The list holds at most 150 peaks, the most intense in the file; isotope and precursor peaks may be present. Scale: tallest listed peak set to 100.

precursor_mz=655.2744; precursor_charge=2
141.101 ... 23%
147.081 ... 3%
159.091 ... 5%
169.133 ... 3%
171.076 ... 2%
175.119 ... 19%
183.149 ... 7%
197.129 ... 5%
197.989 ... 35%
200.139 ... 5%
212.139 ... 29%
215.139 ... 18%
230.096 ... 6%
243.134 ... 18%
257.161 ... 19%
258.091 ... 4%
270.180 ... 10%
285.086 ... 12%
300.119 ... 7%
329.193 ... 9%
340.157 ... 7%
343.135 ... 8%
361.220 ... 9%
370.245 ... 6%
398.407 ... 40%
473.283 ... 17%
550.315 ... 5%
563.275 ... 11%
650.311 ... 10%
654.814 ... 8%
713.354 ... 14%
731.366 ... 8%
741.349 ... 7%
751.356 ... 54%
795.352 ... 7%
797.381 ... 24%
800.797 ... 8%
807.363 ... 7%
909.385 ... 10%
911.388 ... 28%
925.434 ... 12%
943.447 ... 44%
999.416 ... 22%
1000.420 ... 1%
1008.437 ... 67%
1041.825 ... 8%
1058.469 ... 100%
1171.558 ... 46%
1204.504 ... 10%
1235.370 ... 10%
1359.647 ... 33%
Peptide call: WDPC(+57.02)TSSDVSR (prob. 99%)
Modifications: carbamidomethylation on C4
Precursor mass error: -4.7 ppm
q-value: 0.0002
Protein: Serine/threonine kinase (A0A3Q0KQ72)
Observed mass: 1308.534 Da
Order not fixed by the main ion series: W1-D2, S7-D8, V9-S10
Labelled peaks: 175.12 = y1, 361.22 = y3, 563.28 = y5, 650.31 = y6, 751.36 = y7, 911.39 = y8, 1008.44 = y9, 159.09 = immonium W

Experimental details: The sample originates from Schistosoma mansoni. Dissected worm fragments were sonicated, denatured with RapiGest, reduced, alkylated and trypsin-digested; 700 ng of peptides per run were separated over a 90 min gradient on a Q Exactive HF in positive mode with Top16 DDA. Sample conditions: material: esophageal fragment of adult worm; time: adult, 45 days after mouse infection. Enzyme: trypsin. Instrument for these spectra: Q Exactive HF.